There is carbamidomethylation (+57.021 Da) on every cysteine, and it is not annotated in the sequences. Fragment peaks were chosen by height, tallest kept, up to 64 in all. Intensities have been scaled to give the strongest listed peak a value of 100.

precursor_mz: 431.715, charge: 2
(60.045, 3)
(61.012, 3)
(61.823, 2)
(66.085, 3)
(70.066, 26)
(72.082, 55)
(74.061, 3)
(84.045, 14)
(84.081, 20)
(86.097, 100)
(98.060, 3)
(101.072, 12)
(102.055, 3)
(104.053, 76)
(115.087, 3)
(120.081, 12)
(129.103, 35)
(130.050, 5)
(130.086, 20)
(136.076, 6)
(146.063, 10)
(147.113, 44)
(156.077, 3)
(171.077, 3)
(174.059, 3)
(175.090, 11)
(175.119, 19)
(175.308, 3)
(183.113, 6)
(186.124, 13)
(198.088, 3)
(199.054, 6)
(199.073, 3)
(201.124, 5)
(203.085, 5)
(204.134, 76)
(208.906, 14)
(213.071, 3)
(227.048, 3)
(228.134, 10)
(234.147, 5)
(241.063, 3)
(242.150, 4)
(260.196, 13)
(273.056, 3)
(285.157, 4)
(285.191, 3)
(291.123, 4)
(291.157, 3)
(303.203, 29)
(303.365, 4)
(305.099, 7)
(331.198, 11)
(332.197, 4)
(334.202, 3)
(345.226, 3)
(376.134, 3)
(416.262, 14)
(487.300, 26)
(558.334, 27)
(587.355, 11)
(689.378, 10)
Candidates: {"(+42.01)-MMAAAVAR": "99%"}
Modified residues: acetylation on the N-terminus; Monoisotopic mass: 861.4201 Da; Cleavages seen: 6 of 7; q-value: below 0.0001; Protein: 1-phosphatidylinositol 4-kinase (PI4KA, A0ABI8ADM1); Species: Felis catus
Peaks accounted for: 104.053 is Imm-M, 72.082 is Imm-V, 558.334 is y6, 487.300 is y5, 175.119 is y1, 416.262 is y4, 146.063 is a1, 689.378 is y7, 305.099 is b2, 242.150 is internal AAV, 174.059 is b1, 345.226 is y3, 376.134 is b3

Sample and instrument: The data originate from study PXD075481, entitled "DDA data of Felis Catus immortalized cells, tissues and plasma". Organism(s): Felis catus. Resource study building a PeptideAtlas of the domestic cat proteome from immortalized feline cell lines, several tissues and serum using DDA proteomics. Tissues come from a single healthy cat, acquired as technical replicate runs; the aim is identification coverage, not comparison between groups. Peptides were produced with trypsin as the protease. The instrument in this experiment was Q Exactive HF; ions were fragmented by HCD.